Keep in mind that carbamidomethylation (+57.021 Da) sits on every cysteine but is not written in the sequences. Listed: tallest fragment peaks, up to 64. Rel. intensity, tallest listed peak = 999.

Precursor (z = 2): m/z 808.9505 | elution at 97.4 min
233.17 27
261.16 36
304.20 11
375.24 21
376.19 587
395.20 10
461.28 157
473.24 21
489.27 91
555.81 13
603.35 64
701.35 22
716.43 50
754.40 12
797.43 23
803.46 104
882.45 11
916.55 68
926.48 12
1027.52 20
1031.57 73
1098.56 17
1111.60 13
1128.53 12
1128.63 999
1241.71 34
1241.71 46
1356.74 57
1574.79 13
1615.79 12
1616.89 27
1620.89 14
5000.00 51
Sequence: LFDIPDLSILDLSR
How sure: 99%
Chemical formula: C74H121N17O23
Theoretical neutral mass: 1615.8821 Da
Explained intensity: 90%
Backbone bonds with an ion: 9 of 13
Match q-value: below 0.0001
Observed mass: 1615.886 Da
Peak identities: 375.24 = y3; 603.35 = y5; 716.43 = y6; 803.46 = y7; 916.55 = y8; 1031.57 = y9; 1128.63 = y10; 1241.71 = y11; 1356.74 = y12; 261.16 = b2; 376.19 = b3; 489.27 = b4; 701.35 = b6; 473.24 = y4-NH3; 1111.60 = y10-NH3; 555.81 = y10-H2O²⁺; 233.17 = a2; 461.28 = a4; 1616.89 = precursor

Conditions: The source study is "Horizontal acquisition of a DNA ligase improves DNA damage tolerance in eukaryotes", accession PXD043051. The sample was prepared from Adineta vaga. Experimental condition: material: whole animal soluble protein extract. Proteolytic enzyme: trypsin. Note that the instrument was timsTOF Pro.